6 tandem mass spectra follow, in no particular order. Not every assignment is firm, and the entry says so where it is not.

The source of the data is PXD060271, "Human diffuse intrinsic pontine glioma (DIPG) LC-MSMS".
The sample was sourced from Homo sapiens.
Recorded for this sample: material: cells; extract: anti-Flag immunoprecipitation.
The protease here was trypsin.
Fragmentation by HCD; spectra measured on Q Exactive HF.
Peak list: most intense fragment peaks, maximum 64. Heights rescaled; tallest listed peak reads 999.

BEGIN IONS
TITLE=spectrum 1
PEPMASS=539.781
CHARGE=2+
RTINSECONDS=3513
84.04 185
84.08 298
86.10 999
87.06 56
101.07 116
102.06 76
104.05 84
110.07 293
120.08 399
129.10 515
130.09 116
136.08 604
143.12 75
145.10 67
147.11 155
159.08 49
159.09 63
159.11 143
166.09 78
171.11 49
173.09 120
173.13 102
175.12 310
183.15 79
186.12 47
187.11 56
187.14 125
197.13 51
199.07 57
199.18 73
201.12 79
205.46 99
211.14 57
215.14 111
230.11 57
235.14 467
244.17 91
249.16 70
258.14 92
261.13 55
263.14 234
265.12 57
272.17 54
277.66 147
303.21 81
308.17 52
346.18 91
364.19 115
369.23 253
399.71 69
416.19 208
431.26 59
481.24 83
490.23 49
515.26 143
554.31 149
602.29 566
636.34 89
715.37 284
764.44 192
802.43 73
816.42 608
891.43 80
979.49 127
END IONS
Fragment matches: 175.12 -> y1 +R | 416.19 -> y4 +SGD[Dehydrated] | 515.26 -> y5 +V | 602.29 -> y6 +S | 715.37 -> y7 +L | 816.42 -> y8 +T | 979.49 -> y9 +Y | 263.14 -> b2 +VY | 364.19 -> b3 +T | 399.71 -> y8-H2O^2 | 481.24 -> y9-H2O^2 | 346.18 -> b3-H2O | 235.14 -> a2 | 159.11 -> internal-SV-CO | 173.13 -> internal-LS-CO | 187.11 -> internal-SV | 187.14 -> internal-TL-CO | 197.13 -> internal-TL-H2O | 201.12 -> internal-LS | 215.14 -> internal-TL | 265.12 -> internal-YT | 86.10 -> immonium L/I | 136.08 -> immonium Y
Assignment: VYTLSVSGD[Dehydrated]R
ID confidence: favoured
Competing matches: VYTLSVS[Dehydrated]GDR (outside chance)
Protein: Mitotic checkpoint protein BUB3 (BUB3, O43684); Measured neutral mass: 1077.547 Da

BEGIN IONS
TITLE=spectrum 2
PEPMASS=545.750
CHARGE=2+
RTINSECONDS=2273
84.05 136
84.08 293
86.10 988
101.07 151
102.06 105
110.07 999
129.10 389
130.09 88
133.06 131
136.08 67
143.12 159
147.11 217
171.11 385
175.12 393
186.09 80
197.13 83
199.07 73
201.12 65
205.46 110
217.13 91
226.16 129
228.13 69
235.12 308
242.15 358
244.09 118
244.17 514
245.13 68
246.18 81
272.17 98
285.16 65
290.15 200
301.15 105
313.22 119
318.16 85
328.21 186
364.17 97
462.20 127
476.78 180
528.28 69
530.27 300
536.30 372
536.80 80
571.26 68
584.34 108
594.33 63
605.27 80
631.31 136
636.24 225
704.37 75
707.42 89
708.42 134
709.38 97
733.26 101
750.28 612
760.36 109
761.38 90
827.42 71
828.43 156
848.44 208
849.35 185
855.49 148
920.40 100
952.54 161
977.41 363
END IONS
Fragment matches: 175.12 -> y1 +R | 290.15 -> y2 +D | 462.20 -> y4 +GD | 636.24 -> y5 +C[Propionamide] | 750.28 -> y6 +N | 849.35 -> y7 +V | 920.40 -> y8 +A | 977.41 -> y9 +G | 171.11 -> b2 +IG | 242.15 -> b3 +A | 733.26 -> y6-NH3 | 143.12 -> a2 | 228.13 -> internal-GAV | 285.16 -> internal-AVN | 86.10 -> immonium L/I
Assignment: IGAVNC[Propionamide]GDDR
ID confidence: probable
PTMs: propionamide on C6; Chemical formula: C42H71N15O17S; Calculated mass: 1089.4873 Da; Protein: DnaJ homolog subfamily C member 10 (DNAJC10, Q8IXB1); Measured neutral mass: 1089.485 Da; Order not fixed by the main ion series: G7-D8

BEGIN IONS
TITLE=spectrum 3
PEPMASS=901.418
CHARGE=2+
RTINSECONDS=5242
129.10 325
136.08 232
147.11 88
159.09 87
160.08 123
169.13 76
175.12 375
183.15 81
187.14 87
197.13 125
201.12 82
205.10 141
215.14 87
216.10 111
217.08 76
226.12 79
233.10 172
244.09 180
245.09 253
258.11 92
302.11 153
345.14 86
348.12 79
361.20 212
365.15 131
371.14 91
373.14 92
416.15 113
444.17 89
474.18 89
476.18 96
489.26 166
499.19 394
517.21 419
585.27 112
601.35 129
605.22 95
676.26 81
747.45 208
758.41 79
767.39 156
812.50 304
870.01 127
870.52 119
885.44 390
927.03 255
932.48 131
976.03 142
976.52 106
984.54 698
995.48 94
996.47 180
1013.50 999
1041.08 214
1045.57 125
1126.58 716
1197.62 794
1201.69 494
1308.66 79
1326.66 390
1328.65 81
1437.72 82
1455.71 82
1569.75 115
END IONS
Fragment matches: 175.12 -> y1 +R | 361.20 -> y2 +W | 489.26 -> y3 +Q | 885.44 -> y6 +D[Dehydrated]LW | 1013.50 -> y7 +Q | 1126.58 -> y8 +I | 1197.62 -> y9 +A | 1326.66 -> y10 +E | 1569.75 -> y12 +DQ | 233.10 -> b2 +MT | 348.12 -> b3 +D | 476.18 -> b4 +Q | 605.22 -> b5 +E | 676.26 -> b6 +A | 995.48 -> y7-H2O | 996.47 -> y7-NH3 | 1308.66 -> y10-H2O | 205.10 -> a2 | 216.10 -> internal-DQ-CO | 217.08 -> internal-TD | 244.09 -> internal-DQ | 258.11 -> internal-QE | 345.14 -> internal-TDQ | 373.14 -> internal-DQE | 444.17 -> internal-DQEA | 474.18 -> internal-TDQE | 159.09 -> immonium W
Assignment: MTDQEAIQD[Dehydrated]LWQWR
ID confidence: probable
PTMs: dehydration on D9; Chemical formula: C80H116N22O24S; Calculated mass: 1800.8254 Da; Protein: Nucleophosmin (NPM1, P06748); Measured neutral mass: 1800.821 Da; Order not fixed by the main ion series: M1-T2, D9-W11

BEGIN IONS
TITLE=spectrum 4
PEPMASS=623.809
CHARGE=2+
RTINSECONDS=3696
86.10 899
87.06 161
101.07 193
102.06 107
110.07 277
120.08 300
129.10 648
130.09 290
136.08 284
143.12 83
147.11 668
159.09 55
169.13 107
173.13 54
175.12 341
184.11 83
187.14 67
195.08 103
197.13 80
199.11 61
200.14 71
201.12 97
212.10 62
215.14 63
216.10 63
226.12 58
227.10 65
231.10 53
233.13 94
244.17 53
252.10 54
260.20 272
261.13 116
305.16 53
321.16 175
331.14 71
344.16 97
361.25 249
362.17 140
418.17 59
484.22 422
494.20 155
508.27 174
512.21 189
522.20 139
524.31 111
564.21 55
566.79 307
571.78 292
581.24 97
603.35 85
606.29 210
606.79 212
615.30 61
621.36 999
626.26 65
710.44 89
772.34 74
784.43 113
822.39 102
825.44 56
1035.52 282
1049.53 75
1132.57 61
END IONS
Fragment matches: 147.11 -> y1 +K | 260.20 -> y2 +L | 361.25 -> y3 +T | 524.31 -> y4 +Y | 621.36 -> y5 +P | 784.43 -> y6 +Y | 1035.52 -> y9 +N[Ammonia-loss]GP | 1132.57 -> y10 +P | 566.79 -> y10^2 | 212.10 -> b2 +NP | 626.26 -> b6 | 129.10 -> y1-H2O | 130.09 -> y1-NH3 | 603.35 -> y5-H2O | 195.08 -> b2-NH3 | 87.06 -> a1 | 184.11 -> a2 | 615.30 -> parent-NH3^2 | 187.14 -> internal-TL-CO | 197.13 -> internal-TL-H2O | 215.14 -> internal-TL | 233.13 -> internal-PY-CO | 252.10 -> internal-PN[Ammonia-loss]G | 261.13 -> internal-PY | 344.16 -> internal-PYT-H2O | 362.17 -> internal-PYT | 512.21 -> internal-PN[Ammonia-loss]GPY | 86.10 -> immonium L/I | 136.08 -> immonium Y
Assignment: NPN[Ammonia-loss]GPYPYTLK
ID confidence: favoured
Measured neutral mass: 1245.603 Da

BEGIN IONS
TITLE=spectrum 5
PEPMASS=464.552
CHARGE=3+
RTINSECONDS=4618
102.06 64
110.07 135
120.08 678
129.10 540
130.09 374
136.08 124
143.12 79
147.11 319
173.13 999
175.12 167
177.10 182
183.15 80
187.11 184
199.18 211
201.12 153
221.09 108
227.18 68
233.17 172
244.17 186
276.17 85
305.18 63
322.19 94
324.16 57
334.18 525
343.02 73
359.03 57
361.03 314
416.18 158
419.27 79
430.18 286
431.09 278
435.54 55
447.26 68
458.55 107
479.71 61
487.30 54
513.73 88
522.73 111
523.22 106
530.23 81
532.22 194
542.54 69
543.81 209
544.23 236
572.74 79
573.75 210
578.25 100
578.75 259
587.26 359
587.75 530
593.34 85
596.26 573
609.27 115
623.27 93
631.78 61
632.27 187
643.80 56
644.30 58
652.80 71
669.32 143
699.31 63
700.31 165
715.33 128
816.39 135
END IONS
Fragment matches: 147.11 -> y1 +K | 305.18 -> y3 +SA | 522.73 -> y10^2 | 596.26 -> y11^2 +F | 652.80 -> y12^2 +L | 435.54 -> y12^3 | 201.12 -> b2 +SL | 129.10 -> y1-H2O | 130.09 -> y1-NH3 | 513.73 -> y10-H2O^2 | 587.26 -> y11-H2O^2 | 587.75 -> y11-NH3^2 | 643.80 -> y12-H2O^2 | 173.13 -> a2 | 458.55 -> parent-H2O^3 | 102.06 -> immonium E | 120.08 -> immonium F | 644.30 -> y12-H2O^2 iso1
Assignment: SLFSSIGEVESAK + a calcium ion in place of two protons (+37.947 Da) (site open)
ID confidence: uncertain
Measured neutral mass: 1390.634 Da

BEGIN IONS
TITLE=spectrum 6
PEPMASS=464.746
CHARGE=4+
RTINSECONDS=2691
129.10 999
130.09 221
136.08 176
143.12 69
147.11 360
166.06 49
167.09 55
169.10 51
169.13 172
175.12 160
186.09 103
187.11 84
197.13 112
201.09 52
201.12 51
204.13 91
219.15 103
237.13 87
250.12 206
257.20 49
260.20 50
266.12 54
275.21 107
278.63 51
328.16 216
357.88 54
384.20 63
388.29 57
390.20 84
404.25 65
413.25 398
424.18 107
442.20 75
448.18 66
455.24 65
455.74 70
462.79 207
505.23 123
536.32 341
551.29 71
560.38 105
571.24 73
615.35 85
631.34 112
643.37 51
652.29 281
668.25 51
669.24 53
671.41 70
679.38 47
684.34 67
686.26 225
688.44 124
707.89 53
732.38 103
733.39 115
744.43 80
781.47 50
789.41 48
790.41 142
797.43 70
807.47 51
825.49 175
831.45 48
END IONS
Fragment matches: 147.11 -> y1 +K | 275.21 -> y2 +K | 388.29 -> y3 +I | 560.38 -> y5 +TA | 688.44 -> y6 +Q | 825.49 -> y7 +H | 413.25 -> y7^2 | 462.79 -> y8^2 +V | 536.32 -> y9^2 +F | 357.88 -> y9^3 | 643.37 -> y11^2 +DV | 707.89 -> y12^2 +E | 442.20 -> b4 | 571.24 -> b5 +E | 686.26 -> b6 +D | 129.10 -> y1-H2O | 130.09 -> y1-NH3 | 257.20 -> y2-H2O | 671.41 -> y6-NH3 | 404.25 -> y7-H2O^2 | 424.18 -> b4-H2O | 668.25 -> b6-H2O | 384.20 -> internal-FVH
Assignment: N[Ammonia-loss]DTKEDVFVHQTAIKK
ID confidence: favoured
Measured neutral mass: 1854.955 Da